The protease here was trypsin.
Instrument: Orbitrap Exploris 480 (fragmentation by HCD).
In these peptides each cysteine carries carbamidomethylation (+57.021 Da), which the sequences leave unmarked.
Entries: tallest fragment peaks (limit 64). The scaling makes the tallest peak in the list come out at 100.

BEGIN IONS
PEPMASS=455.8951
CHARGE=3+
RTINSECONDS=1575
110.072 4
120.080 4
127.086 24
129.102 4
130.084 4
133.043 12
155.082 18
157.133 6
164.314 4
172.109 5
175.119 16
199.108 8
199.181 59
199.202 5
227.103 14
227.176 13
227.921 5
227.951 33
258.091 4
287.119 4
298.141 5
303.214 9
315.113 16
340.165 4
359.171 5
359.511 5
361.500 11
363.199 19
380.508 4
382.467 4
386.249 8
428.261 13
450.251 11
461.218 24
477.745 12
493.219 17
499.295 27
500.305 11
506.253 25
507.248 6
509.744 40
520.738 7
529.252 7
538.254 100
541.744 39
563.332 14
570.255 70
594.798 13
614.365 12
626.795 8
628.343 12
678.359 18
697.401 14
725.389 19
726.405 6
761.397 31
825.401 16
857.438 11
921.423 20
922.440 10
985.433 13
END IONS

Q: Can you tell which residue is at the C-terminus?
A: Arginine [R].

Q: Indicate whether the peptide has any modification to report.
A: Yes. The peptide carries the following: oxidation on M6 and oxidation on M9.

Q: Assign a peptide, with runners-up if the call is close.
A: {"LLGPCM[Oxidation]DIM[Oxidation]KR": 0.99}

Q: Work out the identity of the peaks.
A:
* 133.043 = immonium C(cam)
* 175.119 = y1
* 199.181 = a2
* 227.176 = b2
* 303.214 = y2
* 315.113 = int. GPC
* 361.500 = y8+++
* 380.508 = y9+++
* 386.249 = y3-CH4SO
* 450.251 = y3
* 461.218 = y7-CH4SO++
* 493.219 = y7++
* 509.744 = y8-CH4SO++
* 538.254 = y9-CH4SO++
* 541.744 = y8++
* 563.332 = y4
* 570.255 = y9++
* 594.798 = y10-CH4SO++
* 614.365 = y5-CH4SO
* 626.795 = y10++
* 678.359 = y5
* 761.397 = y6-CH4SO
* 825.401 = y6
* 985.433 = y7